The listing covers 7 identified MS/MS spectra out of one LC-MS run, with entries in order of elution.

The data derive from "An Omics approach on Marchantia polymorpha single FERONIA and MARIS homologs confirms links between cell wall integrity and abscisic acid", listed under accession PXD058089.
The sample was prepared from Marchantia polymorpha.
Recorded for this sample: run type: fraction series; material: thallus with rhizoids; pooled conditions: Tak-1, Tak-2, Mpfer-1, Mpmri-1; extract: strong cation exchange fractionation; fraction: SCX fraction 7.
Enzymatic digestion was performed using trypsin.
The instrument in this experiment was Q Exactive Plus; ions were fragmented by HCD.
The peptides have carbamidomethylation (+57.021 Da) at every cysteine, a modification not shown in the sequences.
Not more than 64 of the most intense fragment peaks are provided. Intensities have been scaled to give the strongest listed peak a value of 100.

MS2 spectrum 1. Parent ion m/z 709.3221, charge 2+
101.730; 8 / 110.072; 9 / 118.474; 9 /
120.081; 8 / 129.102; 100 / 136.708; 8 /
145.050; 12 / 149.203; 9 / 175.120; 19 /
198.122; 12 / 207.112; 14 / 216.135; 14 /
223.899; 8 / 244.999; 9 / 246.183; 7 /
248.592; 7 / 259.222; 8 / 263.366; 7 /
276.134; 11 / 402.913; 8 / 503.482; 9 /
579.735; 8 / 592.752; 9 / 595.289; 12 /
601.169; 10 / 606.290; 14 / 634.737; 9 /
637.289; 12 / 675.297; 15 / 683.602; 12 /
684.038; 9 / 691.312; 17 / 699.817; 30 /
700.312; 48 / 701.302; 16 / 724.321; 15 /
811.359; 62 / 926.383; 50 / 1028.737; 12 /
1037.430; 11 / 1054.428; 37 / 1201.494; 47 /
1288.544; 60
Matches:
#1 KSFQDSSNSSSSR as its M+1 isotope (prob. 99%)
Molecular formula: C55H89N19O25 | Calculated mass: 1415.6277 Da
Identified fragments:
101.730; 8 <?> / 110.072; 9 <?> / 118.474; 9 <?> /
120.081; 8 <imm(F)> / 129.102; 100 <?> / 136.708; 8 <?> /
145.050; 12 <?> / 149.203; 9 <?> / 175.120; 19 <y1> /
198.122; 12 <b2-H2O> / 207.112; 14 <?> / 216.135; 14 <b2> /
223.899; 8 <?> / 244.999; 9 <?> / 246.183; 7 <?> /
248.592; 7 <?> / 259.222; 8 <?> / 263.366; 7 <?> /
276.134; 11 <int FQ> / 402.913; 8 <?> / 503.482; 9 <?> /
579.735; 8 <?> / 592.752; 9 <y11-NH3 2+> / 595.289; 12 <?> /
601.169; 10 <?> / 606.290; 14 <b5> / 634.737; 9 <?> /
637.289; 12 <y6> / 675.297; 15 <?> / 683.602; 12 <?> /
684.038; 9 <?> / 691.312; 17 <?> / 699.817; 30 <precursor-H2O 2+> /
700.312; 48 <precursor-NH3 2+> / 701.302; 16 <?> / 724.321; 15 <y7> /
811.359; 62 <y8> / 926.383; 50 <y9> / 1028.737; 12 <?> /
1037.430; 11 <y10-NH3> / 1054.428; 37 <y10> / 1201.494; 47 <y11> /
1288.544; 60 <y12>

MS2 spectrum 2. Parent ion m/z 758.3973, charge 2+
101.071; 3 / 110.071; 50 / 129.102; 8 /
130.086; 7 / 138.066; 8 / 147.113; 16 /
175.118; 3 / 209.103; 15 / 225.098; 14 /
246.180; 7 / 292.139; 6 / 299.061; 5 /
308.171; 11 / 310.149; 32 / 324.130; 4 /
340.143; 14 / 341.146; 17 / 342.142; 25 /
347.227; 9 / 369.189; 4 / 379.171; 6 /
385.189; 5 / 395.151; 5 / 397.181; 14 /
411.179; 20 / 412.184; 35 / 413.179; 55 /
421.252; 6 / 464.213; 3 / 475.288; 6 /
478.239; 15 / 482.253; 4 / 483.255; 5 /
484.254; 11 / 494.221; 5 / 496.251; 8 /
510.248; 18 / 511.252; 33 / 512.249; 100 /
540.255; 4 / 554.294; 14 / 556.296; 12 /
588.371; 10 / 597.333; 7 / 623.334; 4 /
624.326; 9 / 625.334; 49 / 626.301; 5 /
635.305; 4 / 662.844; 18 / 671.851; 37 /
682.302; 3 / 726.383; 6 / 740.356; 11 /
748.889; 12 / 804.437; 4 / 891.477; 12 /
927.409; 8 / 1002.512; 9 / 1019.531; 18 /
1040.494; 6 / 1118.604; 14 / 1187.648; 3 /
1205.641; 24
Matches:
#1 TAHSVQSTDLQTVK as its M+1 isotope (prob. 99%)
Molecular formula: C63H107N19O24 | Calculated mass: 1513.7736 Da
Identified fragments:
101.071; 3 <imm(Q)> / 110.071; 50 <imm(H)> / 129.102; 8 <y1-H2O> /
130.086; 7 <y1-NH3> / 138.066; 8 <?> / 147.113; 16 <y1> /
175.118; 3 <?> / 209.103; 15 <int AH> / 225.098; 14 <int HS> /
246.180; 7 <y2> / 292.139; 6 <b3-H2O> / 299.061; 5 <?> /
308.171; 11 <?> / 310.149; 32 <b3> / 324.130; 4 <?> /
340.143; 14 <?> / 341.146; 17 <?> / 342.142; 25 <?> /
347.227; 9 <y3> / 369.189; 4 <a4> / 379.171; 6 <b4-H2O> /
385.189; 5 <?> / 395.151; 5 <?> / 397.181; 14 <b4> /
411.179; 20 <?> / 412.184; 35 <?> / 413.179; 55 <?> /
421.252; 6 <?> / 464.213; 3 <b9 2+> / 475.288; 6 <y4> /
478.239; 15 <b5-H2O> / 482.253; 4 <?> / 483.255; 5 <?> /
484.254; 11 <?> / 494.221; 5 <?> / 496.251; 8 <b5> /
510.248; 18 <?> / 511.252; 33 <?> / 512.249; 100 <b10-NH3 2+> /
540.255; 4 <?> / 554.294; 14 <?> / 556.296; 12 <?> /
588.371; 10 <y5> / 597.333; 7 <?> / 623.334; 4 <?> /
624.326; 9 <?> / 625.334; 49 <?> / 626.301; 5 <b12-H2O 2+> /
635.305; 4 <b12 2+> / 662.844; 18 <y12-H2O 2+> / 671.851; 37 <y12 2+> /
682.302; 3 <?> / 726.383; 6 <?> / 740.356; 11 <?> /
748.889; 12 <precursor-H2O 2+> / 804.437; 4 <y7> / 891.477; 12 <y8> /
927.409; 8 <b9> / 1002.512; 9 <y9-NH3> / 1019.531; 18 <y9> /
1040.494; 6 <b10> / 1118.604; 14 <y10> / 1187.648; 3 <?> /
1205.641; 24 <y11>

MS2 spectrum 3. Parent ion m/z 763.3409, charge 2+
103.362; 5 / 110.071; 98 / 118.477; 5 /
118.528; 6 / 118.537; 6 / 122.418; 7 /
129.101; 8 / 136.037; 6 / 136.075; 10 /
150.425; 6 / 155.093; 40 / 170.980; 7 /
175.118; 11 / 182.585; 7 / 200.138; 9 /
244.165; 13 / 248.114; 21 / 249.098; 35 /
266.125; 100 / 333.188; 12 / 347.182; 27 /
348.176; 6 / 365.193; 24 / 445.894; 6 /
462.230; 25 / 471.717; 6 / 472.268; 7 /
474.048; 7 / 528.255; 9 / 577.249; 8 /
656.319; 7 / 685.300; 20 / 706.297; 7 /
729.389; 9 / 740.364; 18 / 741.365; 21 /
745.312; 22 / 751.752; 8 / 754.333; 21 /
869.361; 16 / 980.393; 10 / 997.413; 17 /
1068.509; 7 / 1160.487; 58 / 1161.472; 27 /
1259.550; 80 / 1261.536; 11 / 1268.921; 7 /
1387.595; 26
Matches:
#1 HQVYQYEDETGR as its M+1 isotope (prob. 99%)
Molecular formula: C65H93N19O24 | Calculated mass: 1523.6641 Da
Identified fragments:
103.362; 5 <?> / 110.071; 98 <imm(H)> / 118.477; 5 <?> /
118.528; 6 <?> / 118.537; 6 <?> / 122.418; 7 <?> /
129.101; 8 <?> / 136.037; 6 <?> / 136.075; 10 <imm(Y)> /
150.425; 6 <?> / 155.093; 40 <?> / 170.980; 7 <?> /
175.118; 11 <y1> / 182.585; 7 <?> / 200.138; 9 <?> /
244.165; 13 <?> / 248.114; 21 <b2-H2O> / 249.098; 35 <b2-NH3> /
266.125; 100 <b2> / 333.188; 12 <y3> / 347.182; 27 <b3-H2O> /
348.176; 6 <?> / 365.193; 24 <b3> / 445.894; 6 <?> /
462.230; 25 <y4> / 471.717; 6 <?> / 472.268; 7 <?> /
474.048; 7 <?> / 528.255; 9 <b4> / 577.249; 8 <y5> /
656.319; 7 <b5> / 685.300; 20 <y11-H2O 2+> / 706.297; 7 <y6> /
729.389; 9 <?> / 740.364; 18 <?> / 741.365; 21 <?> /
745.312; 22 <?> / 751.752; 8 <?> / 754.333; 21 <precursor-NH3 2+> /
869.361; 16 <y7> / 980.393; 10 <y8-NH3> / 997.413; 17 <y8> /
1068.509; 7 <?> / 1160.487; 58 <y9> / 1161.472; 27 <?> /
1259.550; 80 <y10> / 1261.536; 11 <?> / 1268.921; 7 <?> /
1387.595; 26 <y11>

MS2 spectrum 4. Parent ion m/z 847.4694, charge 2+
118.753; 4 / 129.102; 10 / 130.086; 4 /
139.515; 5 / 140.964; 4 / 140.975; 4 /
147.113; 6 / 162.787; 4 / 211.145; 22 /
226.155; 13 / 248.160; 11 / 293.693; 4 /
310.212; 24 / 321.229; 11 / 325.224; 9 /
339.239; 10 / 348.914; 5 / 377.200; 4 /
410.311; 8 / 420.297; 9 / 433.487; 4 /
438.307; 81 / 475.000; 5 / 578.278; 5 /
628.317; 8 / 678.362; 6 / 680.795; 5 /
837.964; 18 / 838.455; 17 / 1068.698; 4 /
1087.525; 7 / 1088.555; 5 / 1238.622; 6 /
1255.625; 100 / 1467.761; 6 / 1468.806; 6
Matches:
#1 KPLVPAGPNIQSNETK as its M+1 isotope (prob. 99%)
Molecular formula: C74H125N21O24 | Calculated mass: 1691.9206 Da
Identified fragments:
118.753; 4 <?> / 129.102; 10 <y1-H2O> / 130.086; 4 <y1-NH3> /
139.515; 5 <?> / 140.964; 4 <?> / 140.975; 4 <?> /
147.113; 6 <y1> / 162.787; 4 <?> / 211.145; 22 <int PL> /
226.155; 13 <b2> / 248.160; 11 <y2> / 293.693; 4 <?> /
310.212; 24 <int PLV> / 321.229; 11 <b3-H2O> / 325.224; 9 <?> /
339.239; 10 <b3> / 348.914; 5 <?> / 377.200; 4 <y3> /
410.311; 8 <a4> / 420.297; 9 <b4-H2O> / 433.487; 4 <?> /
438.307; 81 <b4> / 475.000; 5 <?> / 578.278; 5 <y5> /
628.317; 8 <y12 2+> / 678.362; 6 <?> / 680.795; 5 <?> /
837.964; 18 <precursor-H2O 2+> / 838.455; 17 <precursor-NH3 2+> / 1068.698; 4 <?> /
1087.525; 7 <?> / 1088.555; 5 <?> / 1238.622; 6 <?> /
1255.625; 100 <y12> / 1467.761; 6 <?> / 1468.806; 6 <?>

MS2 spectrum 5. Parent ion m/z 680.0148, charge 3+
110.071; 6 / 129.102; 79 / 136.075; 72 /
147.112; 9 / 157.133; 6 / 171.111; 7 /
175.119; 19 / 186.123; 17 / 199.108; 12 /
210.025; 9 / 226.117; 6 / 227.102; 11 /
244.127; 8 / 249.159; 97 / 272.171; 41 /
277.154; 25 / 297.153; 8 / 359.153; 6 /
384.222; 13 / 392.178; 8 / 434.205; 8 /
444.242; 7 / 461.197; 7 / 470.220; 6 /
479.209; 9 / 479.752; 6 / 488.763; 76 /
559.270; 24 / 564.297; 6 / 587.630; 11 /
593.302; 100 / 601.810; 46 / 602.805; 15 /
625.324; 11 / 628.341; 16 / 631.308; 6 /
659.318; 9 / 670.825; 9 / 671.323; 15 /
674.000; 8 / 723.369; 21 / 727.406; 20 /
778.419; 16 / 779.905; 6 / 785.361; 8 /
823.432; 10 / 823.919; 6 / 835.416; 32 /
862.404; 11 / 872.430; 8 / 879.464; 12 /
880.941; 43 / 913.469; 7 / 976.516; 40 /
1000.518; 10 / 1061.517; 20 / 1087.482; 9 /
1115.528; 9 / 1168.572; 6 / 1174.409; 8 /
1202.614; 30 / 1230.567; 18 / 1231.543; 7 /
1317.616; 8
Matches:
#1 YIDSLKDPEPTGKPYSAR as its M+1 isotope (prob. 99%)
Molecular formula: C91H141N23O30 | Calculated mass: 2036.0215 Da
Identified fragments:
110.071; 6 <?> / 129.102; 79 <?> / 136.075; 72 <imm(Y)> /
147.112; 9 <?> / 157.133; 6 <?> / 171.111; 7 <int PT-CO> /
175.119; 19 <y1> / 186.123; 17 <int GK> / 199.108; 12 <int PT> /
210.025; 9 <?> / 226.117; 6 <?> / 227.102; 11 <int PE> /
244.127; 8 <int KD> / 249.159; 97 <a2> / 272.171; 41 <?> /
277.154; 25 <b2> / 297.153; 8 <y5 2+> / 359.153; 6 <?> /
384.222; 13 <int PTGK> / 392.178; 8 <b3> / 434.205; 8 <?> /
444.242; 7 <int DSLK> / 461.197; 7 <b4-H2O> / 470.220; 6 <int KDPE> /
479.209; 9 <b4> / 479.752; 6 <y9-H2O 2+> / 488.763; 76 <y9 2+> /
559.270; 24 <?> / 564.297; 6 <?> / 587.630; 11 <y16 3+> /
593.302; 100 <y5> / 601.810; 46 <y11 2+> / 602.805; 15 <?> /
625.324; 11 <y17 3+> / 628.341; 16 <?> / 631.308; 6 <?> /
659.318; 9 <y12 2+> / 670.825; 9 <?> / 671.323; 15 <?> /
674.000; 8 <precursor-NH3 3+> / 723.369; 21 <y13 2+> / 727.406; 20 <?> /
778.419; 16 <y7> / 779.905; 6 <y14 2+> / 785.361; 8 <?> /
823.432; 10 <y15 2+> / 823.919; 6 <?> / 835.416; 32 <b7> /
862.404; 11 <?> / 872.430; 8 <y16-NH3 2+> / 879.464; 12 <y8> /
880.941; 43 <y16 2+> / 913.469; 7 <?> / 976.516; 40 <y9> /
1000.518; 10 <?> / 1061.517; 20 <b9> / 1087.482; 9 <?> /
1115.528; 9 <?> / 1168.572; 6 <?> / 1174.409; 8 <?> /
1202.614; 30 <y11> / 1230.567; 18 <?> / 1231.543; 7 <?> /
1317.616; 8 <?>

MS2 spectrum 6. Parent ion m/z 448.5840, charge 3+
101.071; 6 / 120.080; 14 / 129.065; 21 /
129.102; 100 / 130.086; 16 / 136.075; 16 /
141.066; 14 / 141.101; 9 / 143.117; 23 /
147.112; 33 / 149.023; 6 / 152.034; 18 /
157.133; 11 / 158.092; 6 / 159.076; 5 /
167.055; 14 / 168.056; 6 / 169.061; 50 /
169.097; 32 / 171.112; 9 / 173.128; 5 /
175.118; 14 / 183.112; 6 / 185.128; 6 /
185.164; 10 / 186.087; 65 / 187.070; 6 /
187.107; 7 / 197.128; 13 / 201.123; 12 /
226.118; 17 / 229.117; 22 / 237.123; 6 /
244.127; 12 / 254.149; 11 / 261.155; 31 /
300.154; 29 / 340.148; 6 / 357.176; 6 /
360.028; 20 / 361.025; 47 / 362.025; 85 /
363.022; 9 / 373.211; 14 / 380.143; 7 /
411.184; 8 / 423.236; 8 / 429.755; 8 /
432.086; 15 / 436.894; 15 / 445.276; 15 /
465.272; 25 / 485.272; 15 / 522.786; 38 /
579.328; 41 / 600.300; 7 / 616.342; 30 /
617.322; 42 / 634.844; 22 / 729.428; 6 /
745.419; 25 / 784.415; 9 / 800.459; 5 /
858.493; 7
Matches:
#1 GQLDALKGDALNK as its M+1 isotope (prob. 99%)
Molecular formula: C57H99N17O20 | Calculated mass: 1341.7252 Da
Identified fragments:
101.071; 6 <imm(Q)> / 120.080; 14 <?> / 129.065; 21 <?> /
129.102; 100 <y1-H2O> / 130.086; 16 <y1-NH3> / 136.075; 16 <?> /
141.066; 14 <?> / 141.101; 9 <?> / 143.117; 23 <?> /
147.112; 33 <y1> / 149.023; 6 <?> / 152.034; 18 <?> /
157.133; 11 <?> / 158.092; 6 <a2> / 159.076; 5 <?> /
167.055; 14 <?> / 168.056; 6 <?> / 169.061; 50 <b2-NH3> /
169.097; 32 <?> / 171.112; 9 <?> / 173.128; 5 <?> /
175.118; 14 <?> / 183.112; 6 <?> / 185.128; 6 <?> /
185.164; 10 <?> / 186.087; 65 <b2> / 187.070; 6 <?> /
187.107; 7 <?> / 197.128; 13 <?> / 201.123; 12 <?> /
226.118; 17 <?> / 229.117; 22 <?> / 237.123; 6 <?> /
244.127; 12 <y2-NH3> / 254.149; 11 <?> / 261.155; 31 <y2> /
300.154; 29 <int LDA> / 340.148; 6 <?> / 357.176; 6 <int QLD> /
360.028; 20 <?> / 361.025; 47 <?> / 362.025; 85 <?> /
363.022; 9 <?> / 373.211; 14 <y7 2+> / 380.143; 7 <?> /
411.184; 8 <?> / 423.236; 8 <?> / 429.755; 8 <y8 2+> /
432.086; 15 <?> / 436.894; 15 <?> / 445.276; 15 <y4> /
465.272; 25 <y9 2+> / 485.272; 15 <?> / 522.786; 38 <y10 2+> /
579.328; 41 <y11 2+> / 600.300; 7 <y6-NH3> / 616.342; 30 <?> /
617.322; 42 <y6> / 634.844; 22 <y12-NH3 2+> / 729.428; 6 <?> /
745.419; 25 <y7> / 784.415; 9 <?> / 800.459; 5 <?> /
858.493; 7 <y8>

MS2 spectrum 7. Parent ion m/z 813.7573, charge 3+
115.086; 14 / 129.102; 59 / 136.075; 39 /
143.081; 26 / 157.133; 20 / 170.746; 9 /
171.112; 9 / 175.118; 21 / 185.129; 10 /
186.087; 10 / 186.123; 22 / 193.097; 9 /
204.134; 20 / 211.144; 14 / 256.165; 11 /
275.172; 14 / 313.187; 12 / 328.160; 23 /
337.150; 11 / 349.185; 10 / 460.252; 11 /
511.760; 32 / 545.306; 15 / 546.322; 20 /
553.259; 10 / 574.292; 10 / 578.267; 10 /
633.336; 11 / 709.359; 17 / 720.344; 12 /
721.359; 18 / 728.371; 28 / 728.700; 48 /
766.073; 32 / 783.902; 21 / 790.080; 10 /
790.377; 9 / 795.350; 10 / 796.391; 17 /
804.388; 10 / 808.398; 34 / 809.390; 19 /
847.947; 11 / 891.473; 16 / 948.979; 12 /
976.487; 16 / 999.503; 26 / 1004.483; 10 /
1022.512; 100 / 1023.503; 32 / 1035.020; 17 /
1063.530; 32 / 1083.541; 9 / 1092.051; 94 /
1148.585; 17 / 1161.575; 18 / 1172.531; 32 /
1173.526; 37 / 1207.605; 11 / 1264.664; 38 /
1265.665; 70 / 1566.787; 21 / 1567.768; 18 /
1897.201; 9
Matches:
#1 AAIGGATDSKPVYGKPTYDGTLAGK as its M+1 isotope (prob. 99%)
Molecular formula: C108H172N28O36 | Calculated mass: 2437.2489 Da
Identified fragments:
115.086; 14 <a2> / 129.102; 59 <y1-H2O> / 136.075; 39 <imm(Y)> /
143.081; 26 <b2> / 157.133; 20 <?> / 170.746; 9 <?> /
171.112; 9 <?> / 175.118; 21 <?> / 185.129; 10 <?> /
186.087; 10 <int GGA> / 186.123; 22 <y2-H2O> / 193.097; 9 <?> /
204.134; 20 <y2> / 211.144; 14 <?> / 256.165; 11 <b3> /
275.172; 14 <y3> / 313.187; 12 <b4> / 328.160; 23 <?> /
337.150; 11 <?> / 349.185; 10 <int YGK> / 460.252; 11 <?> /
511.760; 32 <y10 2+> / 545.306; 15 <int PVYGK> / 546.322; 20 <y6> /
553.259; 10 <?> / 574.292; 10 <?> / 578.267; 10 <?> /
633.336; 11 <?> / 709.359; 17 <?> / 720.344; 12 <?> /
721.359; 18 <?> / 728.371; 28 <y22 3+> / 728.700; 48 <y22 3+ M+1> /
766.073; 32 <?> / 783.902; 21 <y15 2+> / 790.080; 10 <?> /
790.377; 9 <?> / 795.350; 10 <?> / 796.391; 17 <?> /
804.388; 10 <?> / 808.398; 34 <?> / 809.390; 19 <?> /
847.947; 11 <y16 2+> / 891.473; 16 <y17 2+> / 948.979; 12 <y18 2+> /
976.487; 16 <?> / 999.503; 26 <y19 2+> / 1004.483; 10 <?> /
1022.512; 100 <y10> / 1023.503; 32 <?> / 1035.020; 17 <y20 2+> /
1063.530; 32 <y21 2+> / 1083.541; 9 <y22-NH3 2+> / 1092.051; 94 <y22 2+> /
1148.585; 17 <y23 2+> / 1161.575; 18 <?> / 1172.531; 32 <?> /
1173.526; 37 <?> / 1207.605; 11 <?> / 1264.664; 38 <?> /
1265.665; 70 <?> / 1566.787; 21 <y15> / 1567.768; 18 <?> /
1897.201; 9 <?>